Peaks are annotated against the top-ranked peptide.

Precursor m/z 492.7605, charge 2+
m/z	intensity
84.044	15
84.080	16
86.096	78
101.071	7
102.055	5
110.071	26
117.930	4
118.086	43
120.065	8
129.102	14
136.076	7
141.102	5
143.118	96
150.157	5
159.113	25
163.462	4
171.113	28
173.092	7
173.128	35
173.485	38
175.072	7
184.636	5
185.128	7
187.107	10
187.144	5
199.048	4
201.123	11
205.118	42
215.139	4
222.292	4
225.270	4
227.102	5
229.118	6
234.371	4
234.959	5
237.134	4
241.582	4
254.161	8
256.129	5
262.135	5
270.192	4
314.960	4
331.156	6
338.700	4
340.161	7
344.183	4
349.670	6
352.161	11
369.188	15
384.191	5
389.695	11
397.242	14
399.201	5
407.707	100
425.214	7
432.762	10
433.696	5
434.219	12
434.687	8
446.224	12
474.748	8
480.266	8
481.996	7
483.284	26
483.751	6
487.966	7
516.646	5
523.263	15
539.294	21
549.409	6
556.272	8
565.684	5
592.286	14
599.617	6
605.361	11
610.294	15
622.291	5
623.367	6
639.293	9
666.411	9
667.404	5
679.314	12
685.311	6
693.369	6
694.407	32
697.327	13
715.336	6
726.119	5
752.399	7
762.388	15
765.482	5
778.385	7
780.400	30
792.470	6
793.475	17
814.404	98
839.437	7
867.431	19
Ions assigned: 118.09 y1, 205.12 y2, 446.22 y5, 814.40 y8, 407.71 y8^2+, 171.11 b2, 539.29 b5, 693.37 b7, 780.40 b8, 867.43 b9, 434.22 b9^2+, 187.11 y2-H2O, 762.39 b8-H2O, 425.21 b9-H2O^2+, 143.12 a2, 752.40 a8, 839.44 a9, 483.75 prec-H2O^2+, 175.07 SS internal, 254.16 PR internal, 369.19 PRD internal, 523.26 PRDPG internal, 610.29 PRDPGS internal, 86.10 immonium L/I
Likeliest peptide: GLPRDPGSSV - 0.95
Modified residues: none
Theoretical neutral mass: 983.5036 Da
Precursor mass error: +2.9 ppm
Bond coverage: 5 of 9
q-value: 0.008
Source protein: Netrin receptor UNC5B (UNC5B, Q8IZJ1)
Taxon: Homo sapiens
Precursor neutral mass: 983.506 Da
Order not shown by the fragments: G1-L2, P3-D5, P6-G7

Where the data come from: Sample origin: Homo sapiens. The sample: run type: fraction series; strain: SK-N-MC expressing HLA-A*02:01; material: cells; health: Ewing sarcoma; treatment: interferon gamma; dose: 100 IU/mL; time: 24 h; extract: HLA class I peptides (bb7.2 immunoprecipitation); fraction: 1. Protease treatment was omitted before the peptides were measured. Mass spectrometer Orbitrap Fusion, fragmentation HCD.